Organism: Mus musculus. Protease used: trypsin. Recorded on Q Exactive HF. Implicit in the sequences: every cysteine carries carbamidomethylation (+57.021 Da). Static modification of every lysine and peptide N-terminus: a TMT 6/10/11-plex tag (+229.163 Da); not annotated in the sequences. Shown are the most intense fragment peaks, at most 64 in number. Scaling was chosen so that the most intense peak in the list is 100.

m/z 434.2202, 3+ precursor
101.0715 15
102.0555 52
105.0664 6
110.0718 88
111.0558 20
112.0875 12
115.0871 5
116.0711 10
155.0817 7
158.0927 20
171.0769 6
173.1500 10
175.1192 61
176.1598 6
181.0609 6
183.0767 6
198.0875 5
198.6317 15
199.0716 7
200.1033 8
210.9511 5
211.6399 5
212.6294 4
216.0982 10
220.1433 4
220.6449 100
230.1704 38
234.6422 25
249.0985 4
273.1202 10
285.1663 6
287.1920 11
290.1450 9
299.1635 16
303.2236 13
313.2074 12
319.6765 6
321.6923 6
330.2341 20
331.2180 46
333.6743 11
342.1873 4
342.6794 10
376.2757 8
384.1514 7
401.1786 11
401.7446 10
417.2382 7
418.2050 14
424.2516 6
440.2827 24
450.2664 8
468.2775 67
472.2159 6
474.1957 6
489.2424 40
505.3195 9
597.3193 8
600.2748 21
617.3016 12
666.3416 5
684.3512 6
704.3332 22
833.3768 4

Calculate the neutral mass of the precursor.
1299.639 Da [(m/z − 1.00728) × 3].

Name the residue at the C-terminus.
R, that is, arginine.

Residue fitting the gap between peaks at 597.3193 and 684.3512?
Observed difference: 87.0319. Matching residue: serine (S). Residue mass: 87.0320.

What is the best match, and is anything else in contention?
1. THESQAQDR, 0.99

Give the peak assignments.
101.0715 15 imm. Q
102.0555 52 imm. E
105.0664 6 none
110.0718 88 imm. H
111.0558 20 none
112.0875 12 imm. R-NH3
115.0871 5 none
116.0711 10 none
155.0817 7 none
158.0927 20 y1-NH3
171.0769 6 none
173.1500 10 none
175.1192 61 y1
176.1598 6 none
181.0609 6 none
183.0767 6 none
198.0875 5 int SQ-H2O
198.6317 15 none
199.0716 7 none
200.1033 8 int QA
210.9511 5 none
211.6399 5 none
212.6294 4 none
216.0982 10 int SQ
220.1433 4 none
220.6449 100 none
230.1704 38 whole tag
234.6422 25 b2^2
249.0985 4 none
273.1202 10 y2-NH3
285.1663 6 none
287.1920 11 none
290.1450 9 y2
299.1635 16 b3^2
303.2236 13 a1
313.2074 12 none
319.6765 6 none
321.6923 6 none
330.2341 20 none
331.2180 46 b1
333.6743 11 b4-H2O^2
342.1873 4 none
342.6794 10 b4^2
376.2757 8 none
384.1514 7 none
401.1786 11 y3-NH3
401.7446 10 none
417.2382 7 none
418.2050 14 y3
424.2516 6 none
440.2827 24 a2
450.2664 8 b2-H2O
468.2775 67 b2
472.2159 6 y4-NH3
474.1957 6 none
489.2424 40 y4
505.3195 9 none
597.3193 8 b3
600.2748 21 y5-NH3
617.3016 12 y5
666.3416 5 b4-H2O
684.3512 6 b4
704.3332 22 y6
833.3768 4 y7

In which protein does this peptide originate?
Prostacyclin synthase (Ptgis, O35074), residues 190 to 198.

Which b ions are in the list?
b1, b2, b3 and b4.

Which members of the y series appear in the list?
y1, y2, y3, y4, y5, y6 and y7.